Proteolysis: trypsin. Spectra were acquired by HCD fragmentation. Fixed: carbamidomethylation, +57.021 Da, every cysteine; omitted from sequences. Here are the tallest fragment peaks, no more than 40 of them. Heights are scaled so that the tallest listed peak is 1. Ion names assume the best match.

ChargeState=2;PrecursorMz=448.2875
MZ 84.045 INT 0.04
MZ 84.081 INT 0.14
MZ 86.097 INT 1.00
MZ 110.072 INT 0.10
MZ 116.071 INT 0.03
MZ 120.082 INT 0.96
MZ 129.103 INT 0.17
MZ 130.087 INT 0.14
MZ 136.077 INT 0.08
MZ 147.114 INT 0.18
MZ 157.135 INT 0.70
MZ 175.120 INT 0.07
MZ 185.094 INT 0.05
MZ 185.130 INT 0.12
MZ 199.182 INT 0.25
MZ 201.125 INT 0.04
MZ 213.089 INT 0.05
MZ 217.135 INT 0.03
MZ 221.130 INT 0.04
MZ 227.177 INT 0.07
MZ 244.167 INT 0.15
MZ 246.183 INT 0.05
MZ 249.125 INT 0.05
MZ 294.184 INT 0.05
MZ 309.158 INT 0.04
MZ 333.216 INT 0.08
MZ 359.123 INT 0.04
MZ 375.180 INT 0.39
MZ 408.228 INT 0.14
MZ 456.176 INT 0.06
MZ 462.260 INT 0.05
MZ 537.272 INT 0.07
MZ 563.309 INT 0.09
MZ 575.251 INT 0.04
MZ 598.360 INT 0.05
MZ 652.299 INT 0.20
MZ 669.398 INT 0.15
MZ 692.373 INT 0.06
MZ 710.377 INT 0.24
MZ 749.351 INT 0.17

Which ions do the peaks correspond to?
147.114 y1 +K | 244.167 y2 +P | 598.360 y6 | 669.398 y7 +A | 227.177 b2 +LL | 129.103 y1-H2O | 130.087 y1-NH3 | 199.182 a2 | 84.081 imm K-NH3 | 86.097 imm L/I

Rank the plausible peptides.
LLAGPTVPK - 0.98

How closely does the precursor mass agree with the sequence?
m/z calculated: 448.2842. Resulting error: +7.4 ppm.